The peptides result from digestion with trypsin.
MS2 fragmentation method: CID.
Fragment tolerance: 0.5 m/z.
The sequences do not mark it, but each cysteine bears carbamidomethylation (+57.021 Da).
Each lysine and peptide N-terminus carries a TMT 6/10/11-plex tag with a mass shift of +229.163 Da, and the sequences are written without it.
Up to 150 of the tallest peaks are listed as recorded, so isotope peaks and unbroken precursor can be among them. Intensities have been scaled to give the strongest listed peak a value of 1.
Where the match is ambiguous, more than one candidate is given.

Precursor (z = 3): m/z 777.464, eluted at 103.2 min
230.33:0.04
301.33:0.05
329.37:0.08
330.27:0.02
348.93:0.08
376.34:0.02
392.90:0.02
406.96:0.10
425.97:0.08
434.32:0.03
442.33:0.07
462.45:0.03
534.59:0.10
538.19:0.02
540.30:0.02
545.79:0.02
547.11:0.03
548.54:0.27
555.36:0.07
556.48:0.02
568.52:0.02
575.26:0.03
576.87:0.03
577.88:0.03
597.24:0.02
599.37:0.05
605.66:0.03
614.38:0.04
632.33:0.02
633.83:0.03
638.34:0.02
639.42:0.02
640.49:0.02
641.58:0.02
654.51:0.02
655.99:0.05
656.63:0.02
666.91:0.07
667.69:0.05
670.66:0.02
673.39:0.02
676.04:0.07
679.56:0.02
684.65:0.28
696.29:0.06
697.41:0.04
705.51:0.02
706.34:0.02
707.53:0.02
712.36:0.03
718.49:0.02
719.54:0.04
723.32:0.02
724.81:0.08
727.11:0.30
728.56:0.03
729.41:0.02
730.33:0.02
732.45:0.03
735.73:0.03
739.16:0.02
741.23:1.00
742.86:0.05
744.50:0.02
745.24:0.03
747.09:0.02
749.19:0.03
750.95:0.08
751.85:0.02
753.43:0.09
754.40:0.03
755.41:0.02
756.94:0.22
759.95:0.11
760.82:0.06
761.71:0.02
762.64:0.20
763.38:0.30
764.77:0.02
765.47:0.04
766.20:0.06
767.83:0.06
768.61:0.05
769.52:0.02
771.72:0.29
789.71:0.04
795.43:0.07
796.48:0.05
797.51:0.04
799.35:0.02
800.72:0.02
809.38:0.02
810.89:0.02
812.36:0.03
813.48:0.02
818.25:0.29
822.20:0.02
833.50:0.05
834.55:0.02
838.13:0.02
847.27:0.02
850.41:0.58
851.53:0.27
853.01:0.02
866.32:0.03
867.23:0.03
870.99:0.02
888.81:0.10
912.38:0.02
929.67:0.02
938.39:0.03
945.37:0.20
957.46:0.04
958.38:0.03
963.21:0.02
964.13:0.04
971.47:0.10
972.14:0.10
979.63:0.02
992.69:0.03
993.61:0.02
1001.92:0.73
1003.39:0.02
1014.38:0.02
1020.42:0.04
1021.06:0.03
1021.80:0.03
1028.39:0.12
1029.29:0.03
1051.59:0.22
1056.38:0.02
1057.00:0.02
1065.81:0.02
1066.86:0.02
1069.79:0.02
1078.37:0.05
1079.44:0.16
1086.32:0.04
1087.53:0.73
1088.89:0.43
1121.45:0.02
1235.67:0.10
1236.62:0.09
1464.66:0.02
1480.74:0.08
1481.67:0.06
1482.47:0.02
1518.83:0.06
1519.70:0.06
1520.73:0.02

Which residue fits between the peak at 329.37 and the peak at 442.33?
The peaks are 112.96 apart, matching leucine or isoleucine (L/I) with residue mass 113.08.

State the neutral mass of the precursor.
Taking the proton mass 1.00728 off the m/z and then multiplying by 3 gives 2329.370 Da.

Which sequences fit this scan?
* VLLTRPGEGGTGLPGPPLITR (99%)

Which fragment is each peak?
741.23 -> b13++; 1001.92 -> y20++; 850.41 -> y8; 818.25 -> b15++; 771.72 -> p-H2O+++; 684.65 -> b12++; 851.53 -> y8 isotope; 548.54 -> b8++; 945.37 -> y19++; 1028.39 -> b19++; 759.95 -> y16++; 406.96 -> b5++; 888.81 -> y18++; 971.47 -> b18++; 1235.67 -> y13; 1236.62 -> y13 isotope; 753.43 -> y7; 329.37 -> b1; 348.93 -> y6++; 750.95 -> y16-H2O++; 1480.74 -> b13; 555.36 -> b3; 442.33 -> b2; 1481.67 -> b13 isotope; 1519.70 -> y16 isotope; 1518.83 -> y16; 301.33 -> a1; 599.37 -> y5; 754.40 -> y7 isotope; 838.13 -> y17++; 556.48 -> b3 isotope